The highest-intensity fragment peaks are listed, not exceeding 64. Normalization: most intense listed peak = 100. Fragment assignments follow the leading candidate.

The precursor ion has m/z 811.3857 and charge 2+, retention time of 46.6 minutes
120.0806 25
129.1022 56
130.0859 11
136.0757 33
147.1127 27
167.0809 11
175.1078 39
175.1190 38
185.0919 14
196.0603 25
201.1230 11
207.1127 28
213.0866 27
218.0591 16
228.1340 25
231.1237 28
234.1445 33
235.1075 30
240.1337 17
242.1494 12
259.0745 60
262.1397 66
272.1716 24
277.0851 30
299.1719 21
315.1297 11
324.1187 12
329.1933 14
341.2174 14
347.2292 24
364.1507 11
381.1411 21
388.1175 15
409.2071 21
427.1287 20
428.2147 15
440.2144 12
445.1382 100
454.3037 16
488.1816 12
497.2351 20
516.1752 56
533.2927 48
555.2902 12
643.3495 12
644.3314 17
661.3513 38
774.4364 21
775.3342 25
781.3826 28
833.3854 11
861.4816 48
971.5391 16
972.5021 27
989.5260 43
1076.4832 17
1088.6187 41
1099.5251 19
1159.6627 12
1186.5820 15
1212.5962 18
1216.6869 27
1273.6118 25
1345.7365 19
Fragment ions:
147.1127,y1
234.1445,y2
347.2292,y3
533.2927,y5
661.3513,y6
774.4364,y7
989.5260,y9
277.0851,b2
129.1022,y1-H2O
130.0859,y1-NH3
644.3314,y6-NH3
972.5021,y9-NH3
213.0866,b2-CH4SO
259.0745,b2-H2O
388.1175,b3-H2O
445.1382,b4-H2O
516.1752,b5-H2O
228.1340,int. GAV
299.1719,int. AVQ
315.1297,int. QGE
428.2147,int. IQGE
Peptide call: EM[Oxidation]EGAVQSIQGELSK
Confidence in the match: 90%
Molecular formula: C66H112N18O27S
Precursor mass error: -5.9 ppm
Share of listed intensity explained: 43%
Cleavages seen: 8 of 14
From protein: Caveolae-associated protein 1 (CAVIN1, Q6NZI2)
Protein positions: 81-95
Order taken from the database: E1-M2, E3-V6, Q7-S8, G11-E12

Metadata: The sample is from Homo sapiens. Conditions of this sample: clinical group: histologically normal; time: fetal; material: gut; extract: basic reversed-phase peptide fractionation; method: basic reversed-phase fractionation, LTQ Orbitrap Elite; fraction: 03. Note that fragmentation was by HCD.